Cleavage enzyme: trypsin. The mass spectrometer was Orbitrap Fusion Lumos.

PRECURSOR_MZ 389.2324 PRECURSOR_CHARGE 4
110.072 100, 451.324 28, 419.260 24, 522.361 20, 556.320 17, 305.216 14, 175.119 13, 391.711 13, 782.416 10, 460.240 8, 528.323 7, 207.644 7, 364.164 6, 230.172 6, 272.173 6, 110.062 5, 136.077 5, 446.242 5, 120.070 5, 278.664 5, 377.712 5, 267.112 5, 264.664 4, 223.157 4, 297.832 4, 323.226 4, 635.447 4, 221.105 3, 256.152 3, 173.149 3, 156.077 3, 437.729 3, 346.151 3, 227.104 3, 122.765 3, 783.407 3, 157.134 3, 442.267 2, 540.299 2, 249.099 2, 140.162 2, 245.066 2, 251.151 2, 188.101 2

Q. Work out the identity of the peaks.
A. 451.324: y1 +K[+304.2071], 522.361: y2 +A, 635.447: y3 +L, 419.260: b1 +[+304.2071]-N, 556.320: b2 +H, 278.664: b2(2+), 782.416: b4 +PE, 391.711: b4(2+), 460.240: b5(2+) +H, 442.267: y5-18(2+), 528.323: a2, 223.157: HL-28 internal, 227.104: PE internal, 249.099: EH-18 internal, 251.151: HL internal, 267.112: EH internal, 346.151: HPE-18 internal, 364.164: HPE internal, 110.072: immonium H, 305.216: cleaved tag

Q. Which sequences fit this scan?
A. [+304.2071]-NHPEHLAK[+304.2071] (confidence 0.99)

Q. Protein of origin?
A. Zinc finger X-chromosomal protein (Zfx, P17012), residues 440 to 447.

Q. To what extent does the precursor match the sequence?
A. Error +2.2 ppm vs. calculated m/z 389.2316.

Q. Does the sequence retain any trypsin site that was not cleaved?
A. Zero missed sites.